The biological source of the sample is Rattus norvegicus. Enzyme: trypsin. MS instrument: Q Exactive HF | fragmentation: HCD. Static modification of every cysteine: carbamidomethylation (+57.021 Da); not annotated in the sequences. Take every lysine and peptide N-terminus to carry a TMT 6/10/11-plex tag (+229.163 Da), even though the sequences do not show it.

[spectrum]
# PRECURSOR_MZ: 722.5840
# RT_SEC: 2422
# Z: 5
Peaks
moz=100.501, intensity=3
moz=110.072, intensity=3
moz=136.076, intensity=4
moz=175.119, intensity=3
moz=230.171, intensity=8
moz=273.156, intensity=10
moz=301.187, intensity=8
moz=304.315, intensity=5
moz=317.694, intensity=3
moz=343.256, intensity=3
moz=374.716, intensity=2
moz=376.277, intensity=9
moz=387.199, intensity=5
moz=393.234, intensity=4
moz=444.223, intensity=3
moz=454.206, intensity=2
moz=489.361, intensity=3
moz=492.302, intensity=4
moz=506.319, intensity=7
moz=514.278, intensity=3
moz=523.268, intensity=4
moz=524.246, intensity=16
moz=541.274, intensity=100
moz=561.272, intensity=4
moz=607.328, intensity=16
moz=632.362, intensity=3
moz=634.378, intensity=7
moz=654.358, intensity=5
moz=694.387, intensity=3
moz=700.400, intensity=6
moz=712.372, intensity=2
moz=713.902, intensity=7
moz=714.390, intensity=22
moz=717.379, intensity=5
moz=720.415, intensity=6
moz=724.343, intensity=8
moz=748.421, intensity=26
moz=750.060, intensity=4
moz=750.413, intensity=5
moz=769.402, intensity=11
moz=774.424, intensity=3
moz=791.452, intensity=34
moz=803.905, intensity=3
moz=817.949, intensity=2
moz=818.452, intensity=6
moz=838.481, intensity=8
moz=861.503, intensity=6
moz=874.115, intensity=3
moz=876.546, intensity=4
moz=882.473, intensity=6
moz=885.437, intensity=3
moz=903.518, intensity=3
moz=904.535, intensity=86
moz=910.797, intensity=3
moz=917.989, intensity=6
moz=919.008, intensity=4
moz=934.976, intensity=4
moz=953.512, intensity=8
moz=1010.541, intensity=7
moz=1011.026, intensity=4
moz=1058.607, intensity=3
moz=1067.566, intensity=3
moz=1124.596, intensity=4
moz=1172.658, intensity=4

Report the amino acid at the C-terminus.
Arginine (R).

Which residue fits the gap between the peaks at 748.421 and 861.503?
It works out to 113.082, which fits leucine or isoleucine (L/I) (residue mass 113.084).

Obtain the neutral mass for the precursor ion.
It is 3607.884 Da, since (m/z − 1.00728) × 5 gives that value.

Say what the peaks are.
175.119: y1 +R; 514.278: y5; 769.402: y8 +PSA; 632.362: y10^2 +HK; 817.949: y14^2; 882.473: y15^2 +E; 917.989: y16^2 +A; 953.512: y17^2 +A; 1010.541: y18^2 +N; 1124.596: y20^2 +DL; 750.060: y20^3; 874.115: y24^3; 343.256: b1 +I; 506.319: b2 +Y; 634.378: b3 +Q; 748.421: b4 +N; 861.503: b5 +I; 110.072: H immonium; 136.076: Y immonium; 230.171: cleaved tag

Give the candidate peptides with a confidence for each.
{"IYQNIQDGSLDLNAAESGVQHKPSAPQGGR": 0.99}

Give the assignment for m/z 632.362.
The signal at m/z 632.362 corresponds to y10^2, namely the last 10 residues (HKPSAPQGGR), charge 2+.

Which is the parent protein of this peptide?
Ras-related protein Rab-14 (Rab14, P61107), residues 172 to 201.

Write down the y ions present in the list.
y1, y5, y8, y10, y14, y15, y16, y17, y18, y20 and y24.

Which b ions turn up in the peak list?
b1, b2, b3, b4 and b5.